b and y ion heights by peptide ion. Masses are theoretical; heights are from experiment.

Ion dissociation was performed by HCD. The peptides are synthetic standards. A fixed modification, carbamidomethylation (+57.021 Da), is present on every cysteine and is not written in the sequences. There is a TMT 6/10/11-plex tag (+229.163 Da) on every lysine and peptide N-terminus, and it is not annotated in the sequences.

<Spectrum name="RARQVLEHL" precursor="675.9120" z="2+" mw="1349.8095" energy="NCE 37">
<x>269.161 371.238 386.271 398.203 420.772 477.314 511.287 541.835 610.356 613.410 840.537 894.516 953.621 965.553 1082.663</x>
<height>44.0 2.0 9.0 9.0 5.0 9.0 4.0 100.0 54.0 5.0 3.0 2.0 5.0 12.0 9.0</height>
<label>"y2" "b4(2+)" "b1" "y3" "b5(2+)" "b6(2+)" "y4" "b7(2+)" "y5" "b3" "b5" "y7" "b6" "y8" "b7"</label>
</Spectrum>

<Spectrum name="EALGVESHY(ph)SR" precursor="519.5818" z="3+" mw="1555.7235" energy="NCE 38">
<x>175.119 262.151 321.623 359.213 365.139 429.661 430.250 505.181 543.334 600.355 642.240 699.424 729.272 828.466 858.314 915.498</x>
<height>26.0 9.0 35.0 12.0 34.0 4.0 34.0 39.0 19.0 100.0 25.0 27.0 35.0 15.0 9.0 7.0</height>
<label>"y1" "y2" "y4(2+)" "b1" "y5(2+)" "y6(2+)" "b2" "y3" "b3" "b4" "y4" "b5" "y5" "b6" "y6" "b7"</label>
</Spectrum>

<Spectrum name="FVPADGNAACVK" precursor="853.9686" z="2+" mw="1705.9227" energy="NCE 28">
<x>376.276 377.239 475.344 476.307 573.360 616.319 635.375 644.397 665.853 706.412 759.424 777.449 816.445 891.492 930.488 948.513 1001.525 1063.540 1072.562 1134.578 1231.630 1330.699 1331.661</x>
<height>28.0 100.0 12.0 86.0 1.0 5.0 24.0 4.0 2.0 19.0 27.0 12.0 3.0 3.0 6.0 42.0 6.0 10.0 6.0 7.0 86.0 11.0 9.0</height>
<label>"y1" "b1" "y2" "b2" "b3" "y10(2+)" "y3" "b4" "y11(2+)" "y4" "b5" "y5" "b6" "y6" "b7" "y7" "b8" "y8" "b9" "y9" "y10" "y11" "b11"</label>
</Spectrum>

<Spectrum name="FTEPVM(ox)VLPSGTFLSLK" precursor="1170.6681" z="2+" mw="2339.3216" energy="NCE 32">
<x>376.276 377.239 478.286 489.360 576.392 589.853 607.329 689.476 704.382 803.450 836.544 867.507 937.592 950.485 994.613 1049.554 1081.646 1162.638 1178.698 1291.782 1390.851 1537.886 1734.007</x>
<height>39.0 25.0 21.0 13.0 30.0 1.0 100.0 9.0 8.0 24.0 8.0 2.0 3.0 14.0 7.0 16.0 4.0 31.0 81.0 20.0 6.0 2.0 5.0</height>
<label>"y1" "b1" "b2" "y2" "y3" "y9(2+)" "b3" "y4" "b4" "b5" "y5" "y14(2+)" "y6" "b6" "y7" "b7" "y8" "b8" "y9" "y10" "y11" "y12" "y14"</label>
</Spectrum>

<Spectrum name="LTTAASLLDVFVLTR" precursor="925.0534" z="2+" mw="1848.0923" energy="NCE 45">
<x>175.119 276.167 343.254 389.251 444.302 488.319 545.350 616.387 635.388 687.424 703.406 734.456 774.456 849.483 887.540 962.567 1000.624 1075.651 1115.651 1162.683 1214.719 1233.720 1304.757 1405.805 1506.853</x>
<height>88.0 20.0 83.0 15.0 42.0 12.0 48.0 64.0 12.0 58.0 6.0 100.0 80.0 7.0 25.0 5.0 6.0 4.0 47.0 5.0 3.0 5.0 7.0 3.0 4.0</height>
<label>"y1" "y2" "b1" "y3" "b2" "y4" "b3" "b4" "y5" "b5" "y13(2+)" "y6" "b6" "y7" "b7" "y8" "b8" "y9" "b9" "y10" "b10" "y11" "y12" "y13" "y14"</label>
</Spectrum>

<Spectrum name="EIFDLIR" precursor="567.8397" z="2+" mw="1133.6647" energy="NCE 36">
<x>175.119 288.203 359.213 401.287 472.297 516.314 619.365 663.382 734.392 776.466 847.476 960.560</x>
<height>47.0 3.0 18.0 61.0 15.0 2.0 8.0 6.0 100.0 14.0 38.0 9.0</height>
<label>"y1" "y2" "b1" "y3" "b2" "y4" "b3" "y5" "b4" "y6" "b5" "b6"</label>
</Spectrum>

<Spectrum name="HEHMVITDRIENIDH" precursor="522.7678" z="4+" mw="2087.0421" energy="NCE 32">
<x>156.077 271.104 317.169 367.229 382.689 432.223 448.733 450.238 487.933 488.765 496.272 531.600 556.770 568.961 596.803 613.312 633.331 644.998 662.846 728.367 740.357 852.938</x>
<height>100.0 13.0 64.0 12.0 32.0 13.0 5.0 3.0 2.0 2.0 23.0 6.0 11.0 3.0 20.0 23.0 20.0 23.0 25.0 14.0 3.0 7.0</height>
<label>"y1" "y2" "b3(2+)" "b1" "b4(2+)" "b5(2+)" "y7(2+)" "b9(3+)" "b10(3+)" "b6(2+)" "b2" "y13(3+)" "y9(2+)" "b12(3+)" "b8(2+)" "y10(2+)" "b3" "b14(3+)" "y11(2+)" "y12(2+)" "y6" "b12(2+)"</label>
</Spectrum>